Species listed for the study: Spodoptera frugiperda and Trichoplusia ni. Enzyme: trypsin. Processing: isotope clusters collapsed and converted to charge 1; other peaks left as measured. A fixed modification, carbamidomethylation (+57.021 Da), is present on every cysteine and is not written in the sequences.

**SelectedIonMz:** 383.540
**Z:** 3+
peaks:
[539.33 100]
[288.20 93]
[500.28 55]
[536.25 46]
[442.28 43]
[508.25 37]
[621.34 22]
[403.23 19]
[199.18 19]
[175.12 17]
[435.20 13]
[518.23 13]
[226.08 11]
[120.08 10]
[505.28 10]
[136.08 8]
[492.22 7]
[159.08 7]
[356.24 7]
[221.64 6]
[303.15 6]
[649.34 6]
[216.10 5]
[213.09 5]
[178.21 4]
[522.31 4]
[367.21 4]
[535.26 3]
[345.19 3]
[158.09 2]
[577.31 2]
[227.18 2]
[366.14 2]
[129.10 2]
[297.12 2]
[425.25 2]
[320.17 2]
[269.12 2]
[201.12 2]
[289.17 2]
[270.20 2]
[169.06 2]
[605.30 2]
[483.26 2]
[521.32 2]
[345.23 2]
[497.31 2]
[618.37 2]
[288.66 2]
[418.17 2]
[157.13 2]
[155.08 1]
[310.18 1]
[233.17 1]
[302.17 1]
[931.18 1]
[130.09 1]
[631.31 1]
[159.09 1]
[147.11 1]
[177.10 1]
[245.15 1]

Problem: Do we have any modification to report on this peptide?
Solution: None to report.

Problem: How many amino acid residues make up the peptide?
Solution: 9 residues long.

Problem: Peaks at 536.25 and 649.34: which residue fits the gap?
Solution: The difference is 113.09, which corresponds to leucine or isoleucine (L/I), residue mass 113.08.

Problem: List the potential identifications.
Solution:
#1 YRDTLPDIR, secure, 99%

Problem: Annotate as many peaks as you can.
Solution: {"immonium Y": 136.08, "y1-NH3": 158.09, "y1": 175.12, "int(PD)": 213.09, "y2": 288.20, "b2-H2O": 302.17, "b2-NH3": 303.15, "b2": 320.17, "y3": 403.23, "b3-NH3": 418.17, "b3": 435.20, "y4-NH3": 483.26, "y4": 500.28, "a4": 508.25, "b4-H2O": 518.23, "b4": 536.25, "a5": 621.34, "b5": 649.34}

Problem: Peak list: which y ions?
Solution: y1, y2, y3 and y4.

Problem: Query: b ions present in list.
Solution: b2, b3, b4 and b5.

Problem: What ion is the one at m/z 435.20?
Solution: m/z 435.20 corresponds to b3, i.e. the first 3 residues (YRD), charge 1+.